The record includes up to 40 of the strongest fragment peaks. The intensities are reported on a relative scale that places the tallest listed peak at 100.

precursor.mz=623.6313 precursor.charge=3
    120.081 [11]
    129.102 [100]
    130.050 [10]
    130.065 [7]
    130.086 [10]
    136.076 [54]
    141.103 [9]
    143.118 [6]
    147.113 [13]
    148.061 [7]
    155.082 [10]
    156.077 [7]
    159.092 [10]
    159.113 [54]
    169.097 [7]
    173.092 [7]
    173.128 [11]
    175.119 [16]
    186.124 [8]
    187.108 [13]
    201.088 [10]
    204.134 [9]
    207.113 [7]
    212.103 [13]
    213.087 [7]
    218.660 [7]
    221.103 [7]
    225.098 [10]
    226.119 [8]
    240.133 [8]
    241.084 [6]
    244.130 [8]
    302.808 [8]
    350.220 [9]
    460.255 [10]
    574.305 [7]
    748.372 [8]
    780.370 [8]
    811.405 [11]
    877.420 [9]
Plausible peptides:
1. YIRESMQAATEEAGQGK: high
2. YIRESMQAAAEETGQGK: very low
The evidence is split between these peptides.
Theoretical neutral mass: 1867.8734 Da; Error: -0.7 ppm; Bond coverage: 4 of 16; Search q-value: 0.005; Observed mass: 1867.872 Da; Order not shown by the fragments: Y1-M6, Q7-E12, A13-Q15
Assignments (top candidate):
    120.081 [11] "none"
    129.102 [100] "y1-H2O"
    130.050 [10] "none"
    130.065 [7] "none"
    130.086 [10] "y1-NH3"
    136.076 [54] "immonium Y"
    141.103 [9] "none"
    143.118 [6] "none"
    147.113 [13] "y1"
    148.061 [7] "none"
    155.082 [10] "none"
    156.077 [7] "none"
    159.092 [10] "none"
    159.113 [54] "none"
    169.097 [7] "none"
    173.092 [7] "none"
    173.128 [11] "none"
    175.119 [16] "none"
    186.124 [8] "y2-H2O"
    187.108 [13] "y2-NH3"
    201.088 [10] "none"
    204.134 [9] "y2"
    207.113 [7] "none"
    212.103 [13] "none"
    213.087 [7] "none"
    218.660 [7] "none"
    221.103 [7] "none"
    225.098 [10] "none"
    226.119 [8] "int(AAT-H2O)"
    240.133 [8] "none"
    241.084 [6] "none"
    244.130 [8] "int(AAT)"
    302.808 [8] "none"
    350.220 [9] "none"
    460.255 [10] "y5"
    574.305 [7] "none"
    748.372 [8] "none"
    780.370 [8] "b6"
    811.405 [11] "none"
    877.420 [9] "none"

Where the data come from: Experimental condition: material: conidial surface peptides (trypsin shaving); medium: potato dextrose agar. Protease: trypsin. Source instrument: Q Exactive HF.